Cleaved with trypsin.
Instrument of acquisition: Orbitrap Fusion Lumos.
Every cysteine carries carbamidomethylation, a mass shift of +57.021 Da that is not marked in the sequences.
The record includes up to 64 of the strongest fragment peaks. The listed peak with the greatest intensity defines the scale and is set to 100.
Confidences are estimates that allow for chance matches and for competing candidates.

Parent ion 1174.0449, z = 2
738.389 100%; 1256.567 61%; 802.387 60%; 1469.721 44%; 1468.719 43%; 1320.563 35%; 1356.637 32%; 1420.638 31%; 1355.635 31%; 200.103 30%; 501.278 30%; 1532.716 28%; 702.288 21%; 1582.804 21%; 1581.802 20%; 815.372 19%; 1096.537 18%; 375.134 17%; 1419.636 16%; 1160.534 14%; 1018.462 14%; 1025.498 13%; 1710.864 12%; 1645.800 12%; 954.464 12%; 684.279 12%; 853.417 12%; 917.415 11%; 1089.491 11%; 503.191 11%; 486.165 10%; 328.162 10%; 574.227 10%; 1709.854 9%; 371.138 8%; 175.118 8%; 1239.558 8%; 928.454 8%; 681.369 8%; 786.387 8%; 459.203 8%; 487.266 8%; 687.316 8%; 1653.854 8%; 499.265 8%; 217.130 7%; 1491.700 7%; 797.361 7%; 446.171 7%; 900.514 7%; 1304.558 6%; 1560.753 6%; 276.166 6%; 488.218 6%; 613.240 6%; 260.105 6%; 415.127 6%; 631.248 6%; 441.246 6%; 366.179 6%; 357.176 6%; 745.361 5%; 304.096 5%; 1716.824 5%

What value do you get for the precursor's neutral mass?
2346.075 Da, from (m/z − 1.00728) × 2.

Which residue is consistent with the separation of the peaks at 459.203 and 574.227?
The spacing of 115.024 matches aspartate (D), whose residue mass is 115.027.

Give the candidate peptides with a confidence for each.
GAAQMDGAILVCAATDGPM[Oxidation]PQTR (very likely, 95%)

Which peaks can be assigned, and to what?
738.389 = y7-CH4SO; 1256.567 = y12-CH4SO; 802.387 = y7; 1469.721 = y14-CH4SO isotope; 1468.719 = y14-CH4SO; 1320.563 = y12; 1356.637 = y13-CH4SO isotope; 1355.635 = y13-CH4SO; 200.103 = b3; 501.278 = y4; 1532.716 = y14; 702.288 = b8; 1582.804 = y15-CH4SO isotope; 1581.802 = y15-CH4SO; 815.372 = b9; 1096.537 = y11-CH4SO; 375.134 = internal QMD; 1419.636 = y13; 1160.534 = y11; 1018.462 = y9; 1025.498 = y10-CH4SO; 1710.864 = y17-CH4SO isotope; 1645.800 = y15; 954.464 = y9-CH4SO; 684.279 = b8-H2O; 853.417 = y8-CH4SO; 917.415 = y8; 1089.491 = y10; 328.162 = b4; 574.227 = b6; 1709.854 = y17-CH4SO; 175.118 = y1; 928.454 = b10; 681.369 = y6-CH4SO; 459.203 = b5; 797.361 = b9-H2O; 446.171 = internal AQMD; 276.166 = y2; 613.240 = b7-H2O; 631.248 = b7; 357.176 = internal DGAI; 745.361 = y6; 304.096 = internal MDG; 1716.824 = y16

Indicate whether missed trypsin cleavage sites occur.
No site was missed.

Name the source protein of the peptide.
Elongation factor Tu (tuf, A0A2G9IHV0), residues 97 to 119.